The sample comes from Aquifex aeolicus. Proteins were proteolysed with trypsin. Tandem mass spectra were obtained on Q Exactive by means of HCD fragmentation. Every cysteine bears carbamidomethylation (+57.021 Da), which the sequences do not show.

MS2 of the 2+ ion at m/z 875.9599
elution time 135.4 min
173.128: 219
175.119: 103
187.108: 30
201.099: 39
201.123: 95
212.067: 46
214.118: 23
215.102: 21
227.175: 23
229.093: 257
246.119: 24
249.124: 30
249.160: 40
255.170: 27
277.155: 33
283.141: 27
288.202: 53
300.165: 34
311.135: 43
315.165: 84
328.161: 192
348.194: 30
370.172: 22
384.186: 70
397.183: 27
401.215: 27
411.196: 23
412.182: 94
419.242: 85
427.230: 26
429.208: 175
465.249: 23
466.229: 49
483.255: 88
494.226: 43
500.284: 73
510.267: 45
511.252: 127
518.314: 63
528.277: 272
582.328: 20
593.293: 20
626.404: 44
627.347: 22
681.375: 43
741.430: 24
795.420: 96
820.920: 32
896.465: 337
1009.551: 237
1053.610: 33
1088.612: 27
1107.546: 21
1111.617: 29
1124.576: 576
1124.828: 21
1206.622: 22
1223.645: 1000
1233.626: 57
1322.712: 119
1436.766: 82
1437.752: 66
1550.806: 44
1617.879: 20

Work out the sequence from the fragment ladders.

The precursor at m/z 875.9599 with charge 2+ has a neutral mass of 1749.905 Da.

For the y series, read from the C-terminus and start from water plus a proton (19.018):
y1 175.119: +156.101 = R
y2 288.202: +113.083 = L/I
y3 419.242: +131.040 = M
y4 518.314: +99.072 = V
y5 681.375: +163.061 = Y
y6 795.420: +114.045 = N
y7 896.465: +101.045 = T
y8 1009.551: +113.086 = L/I
y9 1124.576: +115.025 = D
y10 1223.645: +99.069 = V
y11 1322.712: +99.067 = V
y12 1436.766: +114.054 = N
y13 1550.806: +114.040 = N
What remains between the final y ion and the whole peptide (MH+)? 200.11 = maybe L/I + S, or T + V; order not shown

The b series goes from the N-terminus, and its starting value is a proton (1.007):
b2 201.123: +200.116 = maybe L/I + S, or T + V; order not shown
b3 315.165: +114.042 = N
b4 429.208: +114.043 = N
b5 528.277: +99.069 = V
b6 627.347: +99.070 = V

What the steps support is <gap 200.116>NNVVDLTNYVMLR; they leave the rest open. L = Leu or Ile.

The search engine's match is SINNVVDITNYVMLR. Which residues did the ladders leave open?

SI accounts for the 200.116 gap (calc. 200.116).
Peptide mass: 1749.908 Da (calculated).

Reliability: 99%
Identified fragments: y1 175.119, y2 288.202, y3 419.242, y4 518.314, y5 681.375, y6 795.420, y7 896.465, y8 1009.551, y9 1124.576, y10 1223.645, y11 1322.712, y12 1436.766, y13 1550.806, b2 201.123, b3 315.165, b4 429.208, b5 528.277, b6 627.347, y9-NH3 1107.546, y10-NH3 1206.622, b4-H2O 411.196, b4-NH3 412.182, b5-H2O 510.267, b5-NH3 511.252, a2 173.128, a4 401.215, a5 500.284, VD-CO internal 187.108, NN-CO internal 201.099, NV internal 214.118, VD internal 215.102, NN internal 229.093, NNV internal 328.161, NNVV internal 427.230